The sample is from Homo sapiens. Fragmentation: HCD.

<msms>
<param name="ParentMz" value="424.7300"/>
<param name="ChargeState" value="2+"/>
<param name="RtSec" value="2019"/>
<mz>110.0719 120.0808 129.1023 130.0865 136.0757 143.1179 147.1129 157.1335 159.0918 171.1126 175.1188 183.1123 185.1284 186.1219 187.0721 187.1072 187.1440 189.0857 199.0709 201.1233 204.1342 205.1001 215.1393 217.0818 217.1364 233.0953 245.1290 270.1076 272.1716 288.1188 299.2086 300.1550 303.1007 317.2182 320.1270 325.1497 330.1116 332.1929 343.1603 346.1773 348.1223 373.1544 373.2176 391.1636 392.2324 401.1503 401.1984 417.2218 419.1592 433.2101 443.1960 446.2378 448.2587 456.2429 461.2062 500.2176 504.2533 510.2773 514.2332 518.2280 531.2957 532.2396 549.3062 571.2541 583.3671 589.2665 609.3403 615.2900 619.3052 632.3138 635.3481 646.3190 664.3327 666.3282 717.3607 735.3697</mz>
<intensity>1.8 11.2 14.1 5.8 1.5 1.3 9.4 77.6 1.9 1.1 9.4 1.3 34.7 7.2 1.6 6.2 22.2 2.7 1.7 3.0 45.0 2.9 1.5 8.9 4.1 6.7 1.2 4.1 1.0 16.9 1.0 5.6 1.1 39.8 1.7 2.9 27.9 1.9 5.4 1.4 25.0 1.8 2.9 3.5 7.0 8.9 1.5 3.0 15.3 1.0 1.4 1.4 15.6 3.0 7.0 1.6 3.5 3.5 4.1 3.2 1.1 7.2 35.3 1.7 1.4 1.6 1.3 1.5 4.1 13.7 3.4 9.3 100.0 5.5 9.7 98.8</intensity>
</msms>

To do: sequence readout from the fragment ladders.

Given a precursor m/z of 424.7300 and a charge of 2+, the neutral mass equals 847.445 Da.

Reading the y ions from the C-terminus, with water plus a proton (19.018) as the start:
y1 147.1129: +128.0951 = K
y2 204.1342: +57.0213 = G
y3 317.2182: +113.0840 = L/I
y4 448.2587: +131.0405 = M
y5 549.3062: +101.0475 = T
y6 664.3327: +115.0265 = D
y7 735.3697: +71.0370 = A
From the last y ion up to MH+: 113.08 = L/I

b series, N-terminal residue first, counted from a proton (1.007):
b2 185.1284: +184.1211 = a gap (could be A + L/I, in either order)
b3 300.1550: +115.0266 = D
b4 401.1984: +101.0434 = T
b5 532.2396: +131.0412 = M
From the final b ion to the full peptide (MH+, water subtracted): 298.20 = a gap that this step does not resolve

For the matched peptide, LADTMIGK, the calculated mass is 847.447 Da. Note that the steps do not separate L from I.

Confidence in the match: 0.99
Ions assigned: y1-H2O at 129.10, y1-NH3 at 130.09, int IG-CO at 143.12, y1 at 147.11, a2 at 157.13, int IG at 171.11, b2 at 185.13, y2-H2O at 186.12, int AD at 187.07, y2-NH3 at 187.11, int DT-CO at 189.09, int DT-H2O at 199.07, y2 at 204.13, int TM-CO at 205.10, int DT at 217.08, int TM at 233.10, int ADT-H2O at 270.11, int ADT at 288.12, y3-H2O at 299.21, b3 at 300.16, y3 at 317.22, int DTM-H2O at 330.11, int TMI at 346.18, int DTM at 348.12, b4 at 401.20, int ADTM at 419.16, y4 at 448.26, int DTMI at 461.21, b5-H2O at 514.23, y5-H2O at 531.30, b5 at 532.24, y5 at 549.31, y6-H2O at 646.32, y6 at 664.33, y7-H2O at 717.36, y7 at 735.37